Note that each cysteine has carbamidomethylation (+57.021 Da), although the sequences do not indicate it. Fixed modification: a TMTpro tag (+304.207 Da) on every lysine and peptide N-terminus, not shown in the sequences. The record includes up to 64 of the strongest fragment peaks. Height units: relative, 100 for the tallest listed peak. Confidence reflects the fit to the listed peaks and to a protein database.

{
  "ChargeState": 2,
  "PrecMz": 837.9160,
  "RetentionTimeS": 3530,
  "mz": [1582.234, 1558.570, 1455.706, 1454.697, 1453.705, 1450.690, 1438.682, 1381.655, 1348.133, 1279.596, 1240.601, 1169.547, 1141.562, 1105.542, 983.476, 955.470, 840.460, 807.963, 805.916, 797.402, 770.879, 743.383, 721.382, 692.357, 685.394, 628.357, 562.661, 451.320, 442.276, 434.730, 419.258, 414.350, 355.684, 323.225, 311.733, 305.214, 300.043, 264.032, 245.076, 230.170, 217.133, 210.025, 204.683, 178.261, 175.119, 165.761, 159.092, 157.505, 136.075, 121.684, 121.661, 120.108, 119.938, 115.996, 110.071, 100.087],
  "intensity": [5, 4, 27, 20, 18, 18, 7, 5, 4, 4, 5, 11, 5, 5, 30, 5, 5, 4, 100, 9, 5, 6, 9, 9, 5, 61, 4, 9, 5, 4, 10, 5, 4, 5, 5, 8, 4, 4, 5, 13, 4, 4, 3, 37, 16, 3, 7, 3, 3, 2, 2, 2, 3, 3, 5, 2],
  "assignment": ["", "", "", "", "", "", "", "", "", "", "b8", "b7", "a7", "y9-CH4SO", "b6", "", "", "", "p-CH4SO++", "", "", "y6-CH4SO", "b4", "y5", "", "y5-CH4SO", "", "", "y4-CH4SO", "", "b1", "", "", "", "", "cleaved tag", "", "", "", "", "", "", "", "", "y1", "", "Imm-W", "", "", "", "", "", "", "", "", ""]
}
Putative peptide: NSSQFDWALM(ox)R
Chance of being right: 0.99
Chemical formula: C67[13C]7H112N18[15N]2O22S
Calculated monoisotopic mass: 1673.8156 Da
Error: +1.1 ppm
Matched intensity: 50%
Bond coverage: 6 of 10
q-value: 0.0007
Protein's organism: Mus musculus
Precursor neutral mass: 1673.817 Da
Order taken from the database: S2-Q4, F5-D6, L9-M10

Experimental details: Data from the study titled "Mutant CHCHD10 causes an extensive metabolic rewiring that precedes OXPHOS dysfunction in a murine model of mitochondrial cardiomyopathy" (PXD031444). Sample species: Mus musculus. Sample conditions: material: heart. The peptides result from digestion with trypsin. For these measurements the instrument was Orbitrap Fusion Lumos and fragmentation was done by HCD.